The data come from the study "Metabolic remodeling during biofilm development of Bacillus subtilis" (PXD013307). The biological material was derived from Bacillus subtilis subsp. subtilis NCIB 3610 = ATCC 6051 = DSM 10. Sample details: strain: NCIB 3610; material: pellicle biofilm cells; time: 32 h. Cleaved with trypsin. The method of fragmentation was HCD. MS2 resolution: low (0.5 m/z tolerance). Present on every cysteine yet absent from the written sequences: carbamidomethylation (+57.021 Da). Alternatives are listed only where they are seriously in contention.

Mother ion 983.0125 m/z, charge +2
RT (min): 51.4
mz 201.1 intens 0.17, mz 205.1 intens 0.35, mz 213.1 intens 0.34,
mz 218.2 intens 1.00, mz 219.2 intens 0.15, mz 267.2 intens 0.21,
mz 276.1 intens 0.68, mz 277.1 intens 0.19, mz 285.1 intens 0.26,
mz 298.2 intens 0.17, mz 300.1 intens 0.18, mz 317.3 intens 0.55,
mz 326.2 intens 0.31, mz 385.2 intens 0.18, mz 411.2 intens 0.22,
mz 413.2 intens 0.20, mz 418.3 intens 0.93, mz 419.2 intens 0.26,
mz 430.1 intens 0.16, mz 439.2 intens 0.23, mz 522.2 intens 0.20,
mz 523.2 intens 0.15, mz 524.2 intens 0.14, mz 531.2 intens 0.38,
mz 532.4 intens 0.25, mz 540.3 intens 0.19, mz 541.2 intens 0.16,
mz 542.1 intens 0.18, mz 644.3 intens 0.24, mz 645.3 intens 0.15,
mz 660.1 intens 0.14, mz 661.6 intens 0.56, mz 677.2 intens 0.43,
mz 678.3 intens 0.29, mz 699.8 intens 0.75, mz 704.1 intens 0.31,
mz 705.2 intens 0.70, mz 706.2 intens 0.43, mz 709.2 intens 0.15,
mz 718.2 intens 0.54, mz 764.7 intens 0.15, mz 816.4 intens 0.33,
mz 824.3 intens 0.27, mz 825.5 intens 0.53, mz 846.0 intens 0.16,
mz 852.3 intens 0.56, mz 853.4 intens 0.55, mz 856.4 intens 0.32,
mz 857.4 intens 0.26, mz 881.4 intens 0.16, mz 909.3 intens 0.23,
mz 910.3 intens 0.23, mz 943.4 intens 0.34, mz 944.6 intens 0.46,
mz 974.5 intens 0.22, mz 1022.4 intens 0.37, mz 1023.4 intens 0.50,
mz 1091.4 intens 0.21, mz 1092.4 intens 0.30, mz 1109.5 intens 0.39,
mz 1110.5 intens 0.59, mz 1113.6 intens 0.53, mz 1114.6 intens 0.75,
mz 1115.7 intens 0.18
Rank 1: GFAYEHFGLSPDIITVAK
Confidence: 0.99
Close rivals: none
Mods: none; Elemental formula: C93H137N21O26; Precursor mass error: +3.1 ppm; Matched intensity: 44%; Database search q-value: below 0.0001; Source protein: Acetylornithine aminotransferase (argD, P36839); Location: 220-237; Measured neutral mass: 1964.010 Da; Residues whose order the peaks leave open: G1-F2, E5-H6, P11-D12, A17-K18
Ion assignments:
| m/z | ion |
|---|---|
| 218.2 | y2 |
| 317.3 | y3 |
| 418.3 | y4 |
| 531.2 | y5 |
| 644.3 | y6 |
| 856.4 | y8 |
| 943.4 | y9 |
| 1113.6 | y11 |
| 205.1 | b2 |
| 276.1 | b3 |
| 439.2 | b4 |
| 705.2 | b6 |
| 852.3 | b7 |
| 909.3 | b8 |
| 1022.4 | b9 |
| 1109.5 | b10 |
| 201.1 | y2-NH3 |
| 300.1 | y3-NH3 |
| 1091.4 | b10-H2O |
| 411.2 | a4 |
| 540.3 | a5 |
| 824.3 | a7 |
| 881.4 | a8 |
| 419.2 | y4+i |